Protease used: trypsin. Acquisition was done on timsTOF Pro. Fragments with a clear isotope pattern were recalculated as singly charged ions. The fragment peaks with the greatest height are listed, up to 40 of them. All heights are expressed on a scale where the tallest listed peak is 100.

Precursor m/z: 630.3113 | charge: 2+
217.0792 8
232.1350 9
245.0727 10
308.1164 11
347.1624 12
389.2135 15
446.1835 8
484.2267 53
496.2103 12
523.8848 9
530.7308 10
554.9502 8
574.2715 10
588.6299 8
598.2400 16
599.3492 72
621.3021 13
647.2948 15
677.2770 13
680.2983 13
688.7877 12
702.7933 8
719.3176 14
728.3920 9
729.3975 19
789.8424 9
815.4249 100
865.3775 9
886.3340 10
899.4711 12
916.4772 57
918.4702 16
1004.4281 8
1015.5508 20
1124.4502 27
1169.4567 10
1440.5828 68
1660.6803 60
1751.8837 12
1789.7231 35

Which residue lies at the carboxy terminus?
It is lysine (K).

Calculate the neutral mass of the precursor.
1258.608 Da, obtained as 2 × (m/z − 1.00728).

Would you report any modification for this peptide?
Nope.

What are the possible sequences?
DEVTSEPLNAGK
ID confidence: 99%

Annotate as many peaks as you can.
{"y8": 815.4249, "y6": 599.3492, "y9": 916.4772, "y4": 389.2135, "prec-H2O++": 621.3021, "y7": 728.3920, "a2": 217.0792}

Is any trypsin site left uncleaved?
Count: 0.

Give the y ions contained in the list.
y4, y6, y7, y8 and y9.

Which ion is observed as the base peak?
m/z: 815.4249 | Ion: y8 | Description: the last 8 residues (SEPLNAGK), charge 1+